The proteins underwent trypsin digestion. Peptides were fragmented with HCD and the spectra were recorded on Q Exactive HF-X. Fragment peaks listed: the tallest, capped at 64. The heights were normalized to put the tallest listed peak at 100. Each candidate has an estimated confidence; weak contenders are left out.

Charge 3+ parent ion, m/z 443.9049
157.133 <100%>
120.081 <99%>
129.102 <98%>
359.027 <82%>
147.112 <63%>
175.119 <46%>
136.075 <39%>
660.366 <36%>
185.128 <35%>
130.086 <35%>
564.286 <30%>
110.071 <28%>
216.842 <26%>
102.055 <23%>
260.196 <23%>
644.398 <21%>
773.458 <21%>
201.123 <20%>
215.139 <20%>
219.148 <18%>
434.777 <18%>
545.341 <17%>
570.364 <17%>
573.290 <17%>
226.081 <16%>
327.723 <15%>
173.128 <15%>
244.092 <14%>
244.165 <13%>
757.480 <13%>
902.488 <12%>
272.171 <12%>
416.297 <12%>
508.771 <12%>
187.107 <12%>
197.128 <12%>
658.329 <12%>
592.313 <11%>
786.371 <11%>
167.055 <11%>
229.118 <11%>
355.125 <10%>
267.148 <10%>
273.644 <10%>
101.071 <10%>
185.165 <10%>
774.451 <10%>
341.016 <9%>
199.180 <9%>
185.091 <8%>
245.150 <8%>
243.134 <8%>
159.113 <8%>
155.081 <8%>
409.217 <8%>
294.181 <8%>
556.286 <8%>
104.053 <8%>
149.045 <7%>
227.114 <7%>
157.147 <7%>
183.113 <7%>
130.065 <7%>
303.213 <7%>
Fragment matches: y1+ +R 175.119; y2+ +K 303.213; y3+ +L 416.297; y4+ +E 545.341; y5+ +D 660.366; y6+ +L 773.458; y7+ +E 902.488; y8++ +N 508.771; y9++ +E 573.290; b2+ +AL 185.128; y9-H2O++ 564.286; a2+ 157.133; immonium E 102.055
Match: ALENELDELKR - secure, 99%
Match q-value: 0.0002
Precursor neutral mass: 1328.693 Da
Residues the ladder does not order: A1-L2